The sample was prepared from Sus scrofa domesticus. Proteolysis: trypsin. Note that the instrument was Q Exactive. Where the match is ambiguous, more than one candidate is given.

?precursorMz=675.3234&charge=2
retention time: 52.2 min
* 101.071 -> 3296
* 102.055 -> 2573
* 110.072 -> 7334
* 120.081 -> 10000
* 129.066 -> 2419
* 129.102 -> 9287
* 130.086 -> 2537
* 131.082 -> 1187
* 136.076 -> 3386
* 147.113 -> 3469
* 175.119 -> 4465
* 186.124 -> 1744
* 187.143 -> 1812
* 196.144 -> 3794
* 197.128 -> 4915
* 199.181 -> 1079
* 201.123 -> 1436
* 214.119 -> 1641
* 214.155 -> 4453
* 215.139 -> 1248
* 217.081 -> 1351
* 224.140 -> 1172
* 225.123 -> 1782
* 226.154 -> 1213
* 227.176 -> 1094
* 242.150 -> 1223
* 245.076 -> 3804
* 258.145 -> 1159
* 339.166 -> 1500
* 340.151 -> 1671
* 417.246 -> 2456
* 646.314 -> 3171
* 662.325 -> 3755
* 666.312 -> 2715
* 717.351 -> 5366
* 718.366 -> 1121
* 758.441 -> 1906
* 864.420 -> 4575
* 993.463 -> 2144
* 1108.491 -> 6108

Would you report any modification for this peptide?
The answer is no.

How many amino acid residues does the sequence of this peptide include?
Residue count: 11.

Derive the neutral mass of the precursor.
The calculation (m/z − 1.00728) × 2 returns 1348.632 Da.

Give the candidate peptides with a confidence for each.
1. QIDEFANDIER 99%

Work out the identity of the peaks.
- y1 +R, 175.119
- y3 +IE, 417.246
- y5 +ND, 646.314
- y6 +A, 717.351
- y7 +F, 864.420
- y8 +E, 993.463
- y9 +D, 1108.491
- b2 +QI, 242.150
- b2-H2O, 224.140
- b2-NH3, 225.123
- b3-H2O, 339.166
- b3-NH3, 340.151
- a1, 101.071
- a2, 214.155
- parent-H2O++, 666.312
- internal-DE-CO, 217.081
- internal-DE, 245.076
- imm(E), 102.055
- imm(F), 120.081